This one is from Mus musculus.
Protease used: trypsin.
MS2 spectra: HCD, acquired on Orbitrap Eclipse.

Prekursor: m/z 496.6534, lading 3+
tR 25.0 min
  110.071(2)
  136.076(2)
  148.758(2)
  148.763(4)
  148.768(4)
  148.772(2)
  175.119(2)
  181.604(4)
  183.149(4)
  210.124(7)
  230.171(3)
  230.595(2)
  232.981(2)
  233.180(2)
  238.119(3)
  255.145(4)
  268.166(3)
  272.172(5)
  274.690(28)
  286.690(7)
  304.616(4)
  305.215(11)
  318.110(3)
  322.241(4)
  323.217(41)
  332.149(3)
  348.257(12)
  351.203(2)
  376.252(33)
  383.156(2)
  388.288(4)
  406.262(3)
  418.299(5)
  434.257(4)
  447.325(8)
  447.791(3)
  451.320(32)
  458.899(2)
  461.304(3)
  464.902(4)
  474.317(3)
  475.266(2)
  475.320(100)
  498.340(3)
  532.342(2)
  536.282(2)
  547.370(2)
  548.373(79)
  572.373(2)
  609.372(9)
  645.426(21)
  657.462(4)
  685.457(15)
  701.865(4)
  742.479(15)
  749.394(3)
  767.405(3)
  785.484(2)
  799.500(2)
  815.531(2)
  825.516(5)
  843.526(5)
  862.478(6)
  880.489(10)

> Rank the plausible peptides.
(+304.21)-AVPIGTPPK(+304.21)
Confidence: almost certain

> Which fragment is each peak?
int PIG at 268.166; y2++ at 274.690; tag ion at 305.215; y3++ at 323.217; a1 at 348.257; b1 at 376.252; a2 at 447.325; y1 at 451.320; b2 at 475.320; y2 at 548.373; b3 at 572.373; y3 at 645.426; a4 at 657.462; b4 at 685.457; b5 at 742.479; y5-H2O at 785.484; a6 at 815.531; b6-H2O at 825.516; b6 at 843.526